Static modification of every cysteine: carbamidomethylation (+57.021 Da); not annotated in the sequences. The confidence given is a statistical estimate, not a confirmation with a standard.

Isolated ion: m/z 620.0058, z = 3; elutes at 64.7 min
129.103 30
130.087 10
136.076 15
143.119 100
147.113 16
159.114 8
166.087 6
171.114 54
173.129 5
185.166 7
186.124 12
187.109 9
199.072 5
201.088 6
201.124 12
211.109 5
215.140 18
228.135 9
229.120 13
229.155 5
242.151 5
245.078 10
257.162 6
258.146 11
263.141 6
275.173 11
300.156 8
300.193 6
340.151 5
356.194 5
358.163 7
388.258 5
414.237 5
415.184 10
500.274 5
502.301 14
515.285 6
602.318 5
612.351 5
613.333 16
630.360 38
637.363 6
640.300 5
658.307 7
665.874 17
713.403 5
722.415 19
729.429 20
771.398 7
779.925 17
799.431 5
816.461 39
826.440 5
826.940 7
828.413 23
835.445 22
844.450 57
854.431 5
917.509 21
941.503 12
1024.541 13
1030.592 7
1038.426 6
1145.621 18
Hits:
#1 ALEDVGKDLTSVQNLQK - very strong, 98%
Modified residues: none; Elemental formula: C79H136N22O29; Error: +6.0 ppm; Intensity explained: 41%; Bond coverage: 12 of 16; Observed mass: 1856.996 Da; Residues the ladder does not order: A1-V5
Interpreted peaks:
129.103 30 y1-H2O
130.087 10 y1-NH3
136.076 15 ?
143.119 100 ?
147.113 16 y1
159.114 8 ?
166.087 6 ?
171.114 54 ?
173.129 5 ?
185.166 7 ?
186.124 12 ?
187.109 9 ?
199.072 5 ?
201.088 6 ?
201.124 12 ?
211.109 5 ?
215.140 18 ?
228.135 9 ?
229.120 13 ?
229.155 5 ?
242.151 5 ?
245.078 10 ?
257.162 6 y2-H2O
258.146 11 y2-NH3
263.141 6 ?
275.173 11 y2
300.156 8 ?
300.193 6 ?
340.151 5 internal LED-H2O
356.194 5 internal QNL
358.163 7 internal LED
388.258 5 y3
414.237 5 internal GKDL
415.184 10 ?
500.274 5 ?
502.301 14 y4
515.285 6 ?
602.318 5 ?
612.351 5 ?
613.333 16 y5-NH3
630.360 38 y5
637.363 6 y11 2+
640.300 5 ?
658.307 7 ?
665.874 17 y12 2+
713.403 5 ?
722.415 19 ?
729.429 20 y6
771.398 7 ?
779.925 17 ?
799.431 5 y7-NH3
816.461 39 y7
826.440 5 ?
826.940 7 ?
828.413 23 b8
835.445 22 ?
844.450 57 ?
854.431 5 ?
917.509 21 y8
941.503 12 b9
1024.541 13 b10-H2O
1030.592 7 y9
1038.426 6 ?
1145.621 18 y10

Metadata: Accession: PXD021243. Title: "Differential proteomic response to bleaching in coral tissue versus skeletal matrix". Recorded for this sample: organism: Montipora capitata; material: skeletal matrix; treatment: non-bleached. Digest: trypsin. Acquisition details: instrument Q Exactive, fragmentation HCD.